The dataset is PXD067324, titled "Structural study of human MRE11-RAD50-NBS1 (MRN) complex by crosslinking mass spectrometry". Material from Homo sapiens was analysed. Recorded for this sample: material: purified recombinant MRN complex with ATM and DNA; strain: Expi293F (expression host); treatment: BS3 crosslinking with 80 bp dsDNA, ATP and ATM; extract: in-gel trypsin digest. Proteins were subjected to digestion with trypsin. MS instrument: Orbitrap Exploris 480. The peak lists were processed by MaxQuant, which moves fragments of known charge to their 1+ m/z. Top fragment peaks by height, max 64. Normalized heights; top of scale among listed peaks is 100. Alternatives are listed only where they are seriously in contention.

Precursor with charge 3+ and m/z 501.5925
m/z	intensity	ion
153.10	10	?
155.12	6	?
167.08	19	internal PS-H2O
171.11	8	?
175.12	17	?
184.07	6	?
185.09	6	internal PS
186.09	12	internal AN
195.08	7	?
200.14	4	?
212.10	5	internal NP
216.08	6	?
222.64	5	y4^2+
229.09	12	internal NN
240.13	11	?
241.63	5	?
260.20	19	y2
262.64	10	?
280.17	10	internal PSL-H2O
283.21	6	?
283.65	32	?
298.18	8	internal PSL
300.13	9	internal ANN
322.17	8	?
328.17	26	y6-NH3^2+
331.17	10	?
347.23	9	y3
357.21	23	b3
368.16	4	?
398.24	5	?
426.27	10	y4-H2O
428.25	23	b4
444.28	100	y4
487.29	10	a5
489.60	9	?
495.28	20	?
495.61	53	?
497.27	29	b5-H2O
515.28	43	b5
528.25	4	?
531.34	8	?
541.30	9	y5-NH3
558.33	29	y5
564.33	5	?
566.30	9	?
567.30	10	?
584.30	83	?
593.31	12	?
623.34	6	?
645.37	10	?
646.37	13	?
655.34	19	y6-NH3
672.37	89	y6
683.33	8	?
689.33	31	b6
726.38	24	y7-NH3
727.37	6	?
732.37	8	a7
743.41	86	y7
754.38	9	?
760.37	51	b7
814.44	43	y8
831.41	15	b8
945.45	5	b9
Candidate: KLDASC(pam)AANNPSLK [highly likely, 90%]
Modified residues: propionamide on C6 | Calculated monoisotopic mass: 1501.7559 Da | Explained intensity: 65% | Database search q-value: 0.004 | From protein: Serine-protein kinase ATM (ATM, Q13315) | Protein positions: 2318-2331 | Observed mass: 1501.756 Da | Residues the ladder does not order: K1-D3, L13-K14